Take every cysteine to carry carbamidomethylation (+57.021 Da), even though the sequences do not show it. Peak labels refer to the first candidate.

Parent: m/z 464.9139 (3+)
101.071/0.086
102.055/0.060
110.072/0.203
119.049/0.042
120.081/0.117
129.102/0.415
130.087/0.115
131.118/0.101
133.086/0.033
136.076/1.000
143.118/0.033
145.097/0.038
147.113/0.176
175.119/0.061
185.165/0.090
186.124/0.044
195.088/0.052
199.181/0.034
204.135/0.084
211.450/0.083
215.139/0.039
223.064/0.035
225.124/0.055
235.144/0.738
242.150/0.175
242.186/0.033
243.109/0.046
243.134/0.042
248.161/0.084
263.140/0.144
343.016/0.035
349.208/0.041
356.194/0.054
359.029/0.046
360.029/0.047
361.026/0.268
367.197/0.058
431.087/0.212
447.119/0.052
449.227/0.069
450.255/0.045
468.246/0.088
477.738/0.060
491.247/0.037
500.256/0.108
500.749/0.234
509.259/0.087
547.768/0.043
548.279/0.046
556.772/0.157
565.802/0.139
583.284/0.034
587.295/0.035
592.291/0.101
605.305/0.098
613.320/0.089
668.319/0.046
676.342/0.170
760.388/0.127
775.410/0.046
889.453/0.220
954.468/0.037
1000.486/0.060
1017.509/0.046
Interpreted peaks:
- imm Q, 101.071
- imm H, 110.072
- y1-H2O, 129.102
- y1-NH3, 130.087
- imm Y, 136.076
- y1, 147.113
- y2-H2O, 186.124
- y2, 204.135
- a2, 235.144
- int(IQ), 242.150
- int(QN), 243.109
- b2, 263.140
- int(IQN), 356.194
- y3, 367.197
- y4, 468.246
- y9-H2O(2+), 500.256
- y9-NH3(2+), 500.749
- y9(2+), 509.259
- y10(2+), 565.802
- y5-H2O, 587.295
- y5, 605.305
- y6, 676.342
- y7, 775.410
- y8, 889.453
- y9-NH3, 1000.486
- y9, 1017.509
Best candidate: YVIQNVAHTYGK
Confidence: 0.99
Modifications: none; Calculated mass: 1391.7197 Da; Share of listed intensity explained: 64%; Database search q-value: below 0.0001; Source protein: Glutamine synthetase (glnA1, Q0K990); Protein's organism: Cupriavidus necator; Order taken from the database: Y1-V2

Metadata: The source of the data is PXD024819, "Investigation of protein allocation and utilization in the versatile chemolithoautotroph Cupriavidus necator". Species of origin: Cupriavidus necator H16. Sample details: strain: H16 (DSM 428); genome: GCA_000009285.2; material: whole cells; setting: chemostat steady state; medium: minimal medium, ammonium limitation (fructose carbon source); dilution rate: 0.25 per hour. Digestion: trypsin. Acquired on Q Exactive HF with HCD.